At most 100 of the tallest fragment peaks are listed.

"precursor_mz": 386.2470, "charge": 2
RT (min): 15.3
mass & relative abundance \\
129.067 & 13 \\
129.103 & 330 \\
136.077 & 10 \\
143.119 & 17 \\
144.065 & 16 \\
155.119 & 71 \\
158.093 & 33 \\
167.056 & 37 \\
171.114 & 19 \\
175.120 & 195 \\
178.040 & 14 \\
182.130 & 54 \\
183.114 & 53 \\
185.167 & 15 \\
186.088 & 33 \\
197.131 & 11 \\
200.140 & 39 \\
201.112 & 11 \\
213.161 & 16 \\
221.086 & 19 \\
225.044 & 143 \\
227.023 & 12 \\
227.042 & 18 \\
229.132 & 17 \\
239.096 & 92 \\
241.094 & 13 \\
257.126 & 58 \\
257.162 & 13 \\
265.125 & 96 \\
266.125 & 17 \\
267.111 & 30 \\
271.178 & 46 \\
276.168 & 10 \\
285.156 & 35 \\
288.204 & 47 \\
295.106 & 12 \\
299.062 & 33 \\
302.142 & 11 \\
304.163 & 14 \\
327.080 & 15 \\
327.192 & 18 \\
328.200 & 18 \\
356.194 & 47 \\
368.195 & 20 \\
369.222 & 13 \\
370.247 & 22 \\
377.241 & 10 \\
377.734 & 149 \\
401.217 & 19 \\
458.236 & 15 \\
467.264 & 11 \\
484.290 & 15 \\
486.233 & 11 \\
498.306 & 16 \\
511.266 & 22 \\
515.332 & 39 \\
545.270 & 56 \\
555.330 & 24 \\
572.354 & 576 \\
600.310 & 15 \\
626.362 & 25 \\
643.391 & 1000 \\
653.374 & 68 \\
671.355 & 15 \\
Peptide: KAGQVIR (prob. 75%)
Precursor neutral mass: 770.479 Da
Peaks accounted for:
643.391,y6
572.354,y5
175.120,y1
377.734,p-NH3^2
257.126,int. AGQ
182.130,b2-H2O
183.114,b2-NH3
288.204,y2
356.194,int. AGQV
271.178,y2-NH3
515.332,y4
200.140,b2
285.156,int. GQV
158.093,y1-NH3
186.088,int. GQ
626.362,y6-NH3
555.330,y5-NH3
370.247,y3-NH3
368.195,b4-NH3
213.161,int. VI
498.306,y4-NH3
185.167,int. VI-CO
484.290,b5
129.067,int. AG
257.162,b3
467.264,b5-NH3
377.241,p-H2O^2

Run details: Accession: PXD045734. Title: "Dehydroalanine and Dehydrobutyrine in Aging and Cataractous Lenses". The sample was taken from Homo sapiens. Conditions of this sample: material: lens fiber cells; extract: urea-insoluble fraction; lens region: inner nucleus. Protease used: trypsin. The spectra come from Q Exactive, and fragmentation was by HCD.